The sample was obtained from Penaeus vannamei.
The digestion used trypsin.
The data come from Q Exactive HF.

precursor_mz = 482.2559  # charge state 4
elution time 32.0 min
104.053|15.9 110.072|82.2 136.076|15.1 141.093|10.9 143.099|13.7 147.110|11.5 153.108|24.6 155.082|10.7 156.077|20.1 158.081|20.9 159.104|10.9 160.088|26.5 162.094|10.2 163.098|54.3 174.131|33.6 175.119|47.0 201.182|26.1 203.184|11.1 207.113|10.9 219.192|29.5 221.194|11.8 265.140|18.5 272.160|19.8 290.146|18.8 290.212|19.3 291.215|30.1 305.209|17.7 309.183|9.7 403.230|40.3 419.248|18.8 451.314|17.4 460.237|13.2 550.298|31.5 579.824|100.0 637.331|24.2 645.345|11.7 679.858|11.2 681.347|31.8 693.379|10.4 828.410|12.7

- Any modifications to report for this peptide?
  Yes. The peptide carries the following: an iTRAQ 8-plex tag on K2.

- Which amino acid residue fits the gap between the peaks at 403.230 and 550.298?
  Observed difference: 147.068. Matching residue: phenylalanine (F). Residue mass: 147.068.

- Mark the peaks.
  175.119 (y1), 290.146 (y2), 403.230 (y3), 550.298 (y4), 637.331 (y5), 579.824 (b7²⁺), 645.345 (b8²⁺), 679.858 (b9-H2O²⁺), 104.053 (Imm-M)

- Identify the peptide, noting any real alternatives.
  LK(+304.21)DRPEDMSFIDR
Conf.: 99%
Could also be: none close

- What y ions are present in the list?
  y1, y2, y3, y4 and y5.

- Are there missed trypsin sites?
  Missed sites: 1, after K2.

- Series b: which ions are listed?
  b7 and b8.